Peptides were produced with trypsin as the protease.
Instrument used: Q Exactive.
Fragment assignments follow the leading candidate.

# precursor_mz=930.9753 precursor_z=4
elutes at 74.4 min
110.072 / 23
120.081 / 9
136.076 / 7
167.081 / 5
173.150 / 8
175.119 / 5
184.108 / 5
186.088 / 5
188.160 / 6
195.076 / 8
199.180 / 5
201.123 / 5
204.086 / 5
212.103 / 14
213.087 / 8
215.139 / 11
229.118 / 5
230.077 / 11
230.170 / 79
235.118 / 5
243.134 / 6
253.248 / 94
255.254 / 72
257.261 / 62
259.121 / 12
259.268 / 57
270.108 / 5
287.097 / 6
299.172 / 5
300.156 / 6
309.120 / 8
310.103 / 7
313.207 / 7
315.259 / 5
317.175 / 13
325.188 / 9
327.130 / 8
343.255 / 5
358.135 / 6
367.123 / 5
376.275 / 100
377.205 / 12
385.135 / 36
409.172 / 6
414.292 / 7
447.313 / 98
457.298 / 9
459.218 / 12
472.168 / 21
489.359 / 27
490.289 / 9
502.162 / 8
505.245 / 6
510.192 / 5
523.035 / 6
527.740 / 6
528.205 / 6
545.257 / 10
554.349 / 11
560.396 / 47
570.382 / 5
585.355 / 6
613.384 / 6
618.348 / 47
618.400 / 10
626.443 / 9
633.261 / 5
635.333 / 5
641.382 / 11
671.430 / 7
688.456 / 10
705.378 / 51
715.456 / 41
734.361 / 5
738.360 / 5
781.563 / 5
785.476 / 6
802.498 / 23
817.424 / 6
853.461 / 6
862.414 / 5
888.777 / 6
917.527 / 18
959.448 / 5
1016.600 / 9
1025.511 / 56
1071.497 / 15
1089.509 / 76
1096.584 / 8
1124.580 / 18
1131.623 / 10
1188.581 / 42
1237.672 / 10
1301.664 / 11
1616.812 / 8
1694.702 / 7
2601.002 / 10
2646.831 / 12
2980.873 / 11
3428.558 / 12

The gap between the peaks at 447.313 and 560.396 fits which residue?
The gap equals 113.083 and corresponds to leucine or isoleucine (L/I), which has a residue mass of 113.084.

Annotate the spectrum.
y1 (376.275); y2 (447.313); y3 (560.396); y4 (688.456); y5 (802.498); y6 (917.527); y7 (1016.600); y8 (1131.623); b1 (377.205); b2 (490.289); b3 (618.348); b4 (705.378); b8 (1089.509); b9 (1188.581); b10 (1301.664); y4-NH3 (671.430); y5-NH3 (785.476); b3-CH4SO (554.349); b4-CH4SO (641.382); b6-CH4SO (853.461); b8-CH4SO (1025.511); b8-H2O (1071.497); b9-CH4SO (1124.580); int(PDG) (270.108); int(NDG) (287.097); int(DNQ) (358.135); int(PDGD) (385.135); tag ion (230.170)

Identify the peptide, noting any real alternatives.
1. (tmt)-M(ox)LQSPDGDVIISNDGATILEQM(ox)DVDNQIAK(tmt) | 99%

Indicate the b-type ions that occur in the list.
b1, b2, b3, b4, b8, b9 and b10.